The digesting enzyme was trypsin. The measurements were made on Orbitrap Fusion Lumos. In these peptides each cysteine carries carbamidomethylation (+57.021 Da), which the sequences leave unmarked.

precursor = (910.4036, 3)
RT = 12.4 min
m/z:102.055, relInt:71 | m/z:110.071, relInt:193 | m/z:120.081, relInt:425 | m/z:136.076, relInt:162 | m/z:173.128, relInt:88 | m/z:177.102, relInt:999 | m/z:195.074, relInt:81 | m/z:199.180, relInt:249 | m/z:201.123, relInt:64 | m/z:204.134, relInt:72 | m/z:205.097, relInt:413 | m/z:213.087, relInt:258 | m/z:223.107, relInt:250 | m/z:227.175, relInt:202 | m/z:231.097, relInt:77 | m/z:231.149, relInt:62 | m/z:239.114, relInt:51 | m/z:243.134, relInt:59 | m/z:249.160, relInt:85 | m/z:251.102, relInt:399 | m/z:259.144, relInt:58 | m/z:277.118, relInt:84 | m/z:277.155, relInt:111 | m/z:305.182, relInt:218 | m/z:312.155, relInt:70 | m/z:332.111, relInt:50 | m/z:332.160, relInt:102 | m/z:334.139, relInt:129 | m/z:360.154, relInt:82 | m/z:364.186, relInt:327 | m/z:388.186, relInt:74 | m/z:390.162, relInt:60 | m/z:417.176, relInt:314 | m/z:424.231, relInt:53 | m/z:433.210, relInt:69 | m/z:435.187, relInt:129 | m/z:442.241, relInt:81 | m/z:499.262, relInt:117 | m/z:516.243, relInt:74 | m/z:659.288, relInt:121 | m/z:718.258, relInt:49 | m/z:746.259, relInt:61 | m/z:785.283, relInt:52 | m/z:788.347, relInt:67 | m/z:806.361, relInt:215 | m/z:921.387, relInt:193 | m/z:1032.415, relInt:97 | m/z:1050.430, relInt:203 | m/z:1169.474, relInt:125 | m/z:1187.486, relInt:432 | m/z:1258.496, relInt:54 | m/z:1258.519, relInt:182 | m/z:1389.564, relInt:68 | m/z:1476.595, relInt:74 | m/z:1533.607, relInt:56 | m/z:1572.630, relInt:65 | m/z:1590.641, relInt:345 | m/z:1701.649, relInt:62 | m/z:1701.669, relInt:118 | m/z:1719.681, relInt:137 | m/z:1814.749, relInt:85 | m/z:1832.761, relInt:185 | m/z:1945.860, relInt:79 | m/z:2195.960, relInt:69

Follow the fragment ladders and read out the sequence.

A neutral mass of 2728.189 Da follows from the precursor at m/z 910.4036 with charge 3+.

Series: y; read from: C-terminus; start: water plus a proton (19.018):
y2 204.134: +185.116 = a gap consistent with G + K
y3 305.182: +101.048 = T
y4 442.241: +137.059 = H
y5 499.262: +57.021 = G
y6 659.288: +160.026 = C(+57.02)
y7 806.361: +147.073 = F
y8 921.387: +115.026 = D
y9 1050.430: +129.043 = E
y10 1187.486: +137.056 = H
y11 1258.519: +71.033 = A
y12 1389.564: +131.045 = M
y13 1476.595: +87.031 = S
y14 1533.607: +57.012 = G
y15 1590.641: +57.034 = G
y16 1719.681: +129.040 = E
y17 1832.761: +113.080 = L/I
y18 1945.860: +113.099 = L/I
y20 2195.960: +250.100 = a gap consistent with S + Y
Last y ion to whole peptide (MH+): 533.24 = a stretch that the mass alone does not identify

The b-ion series, read from the N-terminus, with a start of 1.007 (one proton):
b2 205.097: +204.090 = a gap consistent with F + G
b3 334.139: +129.042 = E
b4 435.187: +101.048 = T

Given the precursor mass, the b ion at 435.187 and the y ion at 2195.960 break bonds that are 99.06 apart: V

Partial sequence: [gap 204.090]ETV[gap 250.100]LLEGGSMAHEDFCGHT[gap 185.116]. I and L are not distinguished.

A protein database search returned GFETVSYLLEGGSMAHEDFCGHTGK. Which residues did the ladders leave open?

Gap 204.090 -> GF (204.090)
Gap 250.100 -> SY (250.095)
Gap 185.116 -> GK (185.116)
Calculated mass 2728.190 Da; observed 2728.189 Da.

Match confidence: 99%
Matched peaks:
immonium E: 102.055
immonium H: 110.071
immonium F: 120.081
immonium Y: 136.076
int. TV-CO: 173.128
a2: 177.102
int. LL-CO: 199.180
int. TV: 201.123
y2: 204.134
b2: 205.097
int. ET-H2O: 213.087
int. SY-CO: 223.107
int. LL: 227.175
int. ET: 231.097
int. HT: 239.114
int. LE: 243.134
int. YL-CO: 249.160
int. SY: 251.102
int. FE: 277.118
int. YL: 277.155
y3: 305.182
b3: 334.139
int. SYL: 364.186
b4-H2O: 417.176
y4-H2O: 424.231
b4: 435.187
y4: 442.241
y5: 499.262
b5-H2O: 516.243
y6: 659.288
y7-H2O: 788.347
y7: 806.361
y8: 921.387
y9-H2O: 1032.415
y9: 1050.430
y10-H2O: 1169.474
y10: 1187.486
y11: 1258.519
y12: 1389.564
y13: 1476.595
y14: 1533.607
y15-H2O: 1572.630
y15: 1590.641
y16-H2O: 1701.669
y16: 1719.681
y17-H2O: 1814.749
y17: 1832.761
y18: 1945.860
y20: 2195.960